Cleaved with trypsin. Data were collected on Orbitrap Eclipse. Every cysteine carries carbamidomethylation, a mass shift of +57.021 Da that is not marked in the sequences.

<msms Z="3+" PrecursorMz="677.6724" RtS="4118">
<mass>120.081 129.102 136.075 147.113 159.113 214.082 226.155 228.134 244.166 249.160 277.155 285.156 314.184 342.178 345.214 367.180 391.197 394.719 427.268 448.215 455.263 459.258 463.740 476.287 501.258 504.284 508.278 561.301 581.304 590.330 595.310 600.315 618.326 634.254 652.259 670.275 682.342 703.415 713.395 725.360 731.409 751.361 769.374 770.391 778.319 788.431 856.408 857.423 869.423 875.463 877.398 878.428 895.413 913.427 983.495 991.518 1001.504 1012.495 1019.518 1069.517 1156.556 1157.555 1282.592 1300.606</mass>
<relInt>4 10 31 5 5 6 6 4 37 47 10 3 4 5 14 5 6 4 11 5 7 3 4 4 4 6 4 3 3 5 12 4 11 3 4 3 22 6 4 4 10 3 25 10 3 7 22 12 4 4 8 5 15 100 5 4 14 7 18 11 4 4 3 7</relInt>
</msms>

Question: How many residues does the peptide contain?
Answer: It contains 22 residues.

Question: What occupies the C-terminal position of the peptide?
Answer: K = lysine.

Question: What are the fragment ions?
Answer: 129.102: y1-H2O+, 136.075: imm(Y), 147.113: y1+, 226.155: y2-H2O+, 228.134: int. IGG, 244.166: y2+, 249.160: a2+, 277.155: b2+, 285.156: int. GGLG, 345.214: y3+, 391.197: b4+, 448.215: y9-H2O++, 476.287: a5+, 504.284: b5+, 508.278: y4+, 561.301: b6+, 590.330: a7+, 595.310: y5+, 600.315: b7-H2O+, 618.326: b7+, 682.342: y6+, 703.415: a8+, 713.395: b8-H2O+, 731.409: b8+, 751.361: y7-H2O+, 769.374: y7+, 788.431: b9+, 856.408: y8+, 869.423: y20-NH3++, 875.463: b10+, 895.413: y9-H2O+, 913.427: y9+, 991.518: a12+, 1001.504: b12-H2O+, 1012.495: y10+, 1019.518: b12+, 1069.517: y11+, 1156.556: y12+, 1157.555: y12+ iso1, 1282.592: y14-H2O+, 1300.606: y14+

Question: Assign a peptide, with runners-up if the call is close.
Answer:
#1 YIGGLGGIGSSGVGSSSSYTPK | 99%